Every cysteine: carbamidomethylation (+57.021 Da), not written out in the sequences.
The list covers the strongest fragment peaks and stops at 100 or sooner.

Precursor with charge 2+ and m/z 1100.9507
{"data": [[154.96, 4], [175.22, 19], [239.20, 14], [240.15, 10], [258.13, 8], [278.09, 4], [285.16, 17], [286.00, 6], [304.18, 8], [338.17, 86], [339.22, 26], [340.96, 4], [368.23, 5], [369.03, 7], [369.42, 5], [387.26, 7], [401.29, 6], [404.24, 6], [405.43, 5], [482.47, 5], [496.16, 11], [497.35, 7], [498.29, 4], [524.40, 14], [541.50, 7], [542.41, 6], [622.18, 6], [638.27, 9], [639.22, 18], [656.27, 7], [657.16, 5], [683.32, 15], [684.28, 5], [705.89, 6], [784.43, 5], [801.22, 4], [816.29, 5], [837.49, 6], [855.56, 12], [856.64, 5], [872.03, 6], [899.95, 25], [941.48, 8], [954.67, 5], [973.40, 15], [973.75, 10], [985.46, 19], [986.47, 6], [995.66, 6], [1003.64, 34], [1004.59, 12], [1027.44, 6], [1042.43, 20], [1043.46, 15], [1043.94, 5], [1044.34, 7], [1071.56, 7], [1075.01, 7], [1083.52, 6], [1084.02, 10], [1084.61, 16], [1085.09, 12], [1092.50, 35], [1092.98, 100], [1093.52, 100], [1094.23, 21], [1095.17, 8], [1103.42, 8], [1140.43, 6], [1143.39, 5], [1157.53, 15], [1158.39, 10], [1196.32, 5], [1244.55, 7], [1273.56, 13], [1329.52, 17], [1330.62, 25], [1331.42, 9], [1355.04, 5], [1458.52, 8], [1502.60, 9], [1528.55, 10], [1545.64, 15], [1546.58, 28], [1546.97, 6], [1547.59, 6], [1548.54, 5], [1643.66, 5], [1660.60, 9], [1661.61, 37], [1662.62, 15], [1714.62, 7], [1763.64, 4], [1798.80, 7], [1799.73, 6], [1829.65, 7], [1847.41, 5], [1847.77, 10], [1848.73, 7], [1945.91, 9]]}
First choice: QKFHDSEGDDTEETEDYR [high]
PTMs: none
Mass error: +1.8 ppm
Matched intensity: 26%
Backbone bonds with an ion: 11 of 17
From protein: Bcl-2-associated transcription factor 1 (Bclaf1, Q8K019)
Residues: 390-407
Taxon: Mus musculus
Matched peaks: y1 at 175.22; y2 at 338.17; y5 at 683.32; y7 at 941.48; y8 at 1042.43; y9 at 1157.53; y11 at 1329.52; y12 at 1458.52; y13 at 1545.64; y14 at 1660.60; b3 at 404.24; y9-17 at 1140.43; y13-17 at 1528.55; y14-17 at 1643.66; b2-18 at 239.20; b3-17 at 387.26; b4-17 at 524.40; b5-18 at 638.27; b5-17 at 639.22; b9-17 at 1027.44; y5 isotope at 684.28; y8 isotope at 1043.46; y9 isotope at 1158.39

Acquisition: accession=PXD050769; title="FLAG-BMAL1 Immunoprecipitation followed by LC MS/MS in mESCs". The sample is from Mus musculus. The protease used was trypsin. Fragmentation by HCD; spectra measured on LTQ Orbitrap. MS2 resolution: low (0.5 m/z tolerance).